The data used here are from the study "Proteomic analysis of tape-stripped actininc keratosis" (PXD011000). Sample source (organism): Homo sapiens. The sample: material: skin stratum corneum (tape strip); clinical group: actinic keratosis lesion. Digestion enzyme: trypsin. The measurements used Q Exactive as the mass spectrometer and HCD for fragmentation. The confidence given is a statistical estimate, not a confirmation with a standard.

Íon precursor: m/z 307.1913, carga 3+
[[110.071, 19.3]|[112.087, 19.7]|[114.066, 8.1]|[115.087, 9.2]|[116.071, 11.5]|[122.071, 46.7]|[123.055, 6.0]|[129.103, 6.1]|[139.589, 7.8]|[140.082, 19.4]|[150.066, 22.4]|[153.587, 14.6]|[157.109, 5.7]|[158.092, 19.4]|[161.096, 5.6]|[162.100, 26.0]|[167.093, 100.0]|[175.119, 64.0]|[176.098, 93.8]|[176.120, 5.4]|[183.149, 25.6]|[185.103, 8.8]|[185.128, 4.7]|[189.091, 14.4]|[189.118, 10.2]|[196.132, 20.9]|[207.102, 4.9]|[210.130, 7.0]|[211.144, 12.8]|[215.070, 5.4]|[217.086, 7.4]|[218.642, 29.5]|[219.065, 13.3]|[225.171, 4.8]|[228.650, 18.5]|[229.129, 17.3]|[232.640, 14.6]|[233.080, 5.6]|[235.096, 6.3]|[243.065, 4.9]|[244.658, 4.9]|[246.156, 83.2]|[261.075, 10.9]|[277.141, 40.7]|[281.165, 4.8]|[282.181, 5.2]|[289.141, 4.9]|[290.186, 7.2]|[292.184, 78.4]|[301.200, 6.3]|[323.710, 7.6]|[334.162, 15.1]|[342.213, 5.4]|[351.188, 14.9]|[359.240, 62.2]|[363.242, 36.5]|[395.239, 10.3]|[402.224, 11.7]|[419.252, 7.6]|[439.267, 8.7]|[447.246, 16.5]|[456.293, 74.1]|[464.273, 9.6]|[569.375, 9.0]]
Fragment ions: y1 175.119 | y2 246.156 | y3 359.240 | y4 456.293 | y4²⁺ 228.650 | y5 569.375 | y6²⁺ 363.242 | b2 351.188 | b2²⁺ 176.098 | b3 464.273 | b3²⁺ 232.640 | b4²⁺ 281.165 | y1-H2O 157.109 | y1-NH3 158.092 | y2-NH3 229.129 | y3-NH3 342.213 | y4-NH3 439.267 | b2-NH3 334.162 | b3-NH3 447.246 | a1 167.093 | int. LP-CO 183.149 | int. LA 185.128 | int. LP 211.144 | int. PLA 282.181 | imm H 110.071 | imm R-NH3 112.087 | y1 13C 176.120
Sequences that fit: {"(cam)-HRLPLAR": 0.90}
Error: +1.0 ppm
Cleavages seen: 6 of 6
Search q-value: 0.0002
From protein: Galectin-7 (LGALS7, P47929)
Species: Homo sapiens
Order not shown by the fragments: none